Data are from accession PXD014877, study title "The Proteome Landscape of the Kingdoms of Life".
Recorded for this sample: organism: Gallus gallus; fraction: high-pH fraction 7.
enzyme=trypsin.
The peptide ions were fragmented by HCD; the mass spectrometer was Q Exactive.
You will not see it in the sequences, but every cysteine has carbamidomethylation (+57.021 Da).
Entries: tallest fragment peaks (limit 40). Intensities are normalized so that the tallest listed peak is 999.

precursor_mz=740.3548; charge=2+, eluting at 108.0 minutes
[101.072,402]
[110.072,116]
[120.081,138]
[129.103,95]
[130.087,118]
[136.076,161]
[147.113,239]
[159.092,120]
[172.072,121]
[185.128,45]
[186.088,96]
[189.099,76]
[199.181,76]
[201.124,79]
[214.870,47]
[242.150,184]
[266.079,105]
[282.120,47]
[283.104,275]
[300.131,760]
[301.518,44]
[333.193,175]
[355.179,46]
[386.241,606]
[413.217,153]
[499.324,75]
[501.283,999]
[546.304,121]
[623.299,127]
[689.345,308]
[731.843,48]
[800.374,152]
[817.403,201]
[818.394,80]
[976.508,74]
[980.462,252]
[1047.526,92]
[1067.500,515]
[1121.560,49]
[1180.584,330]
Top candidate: NGQLSYQGMPAWK 0.99
Mods: none; Precursor error: -1.7 ppm; Matched intensity: 76%; Bond coverage: 9 of 12; Residues whose order the peaks leave open: N1-G2, G8-M9, P10-A11
Fragment annotation: {"147.113": "y1", "333.193": "y2", "501.283": "y4", "689.345": "y6", "817.403": "y7", "980.462": "y8", "1067.500": "y9", "1180.584": "y10", "172.072": "b2", "300.131": "b3", "413.217": "b4", "129.103": "y1-H2O", "130.087": "y1-NH3", "800.374": "y7-NH3", "282.120": "b3-H2O", "283.104": "b3-NH3", "731.843": "p-NH3^2", "186.088": "int. GQ", "201.124": "int. LS", "242.150": "int. QL", "355.179": "int. PAW", "101.072": "imm. Q", "136.076": "imm. Y", "159.092": "imm. W"}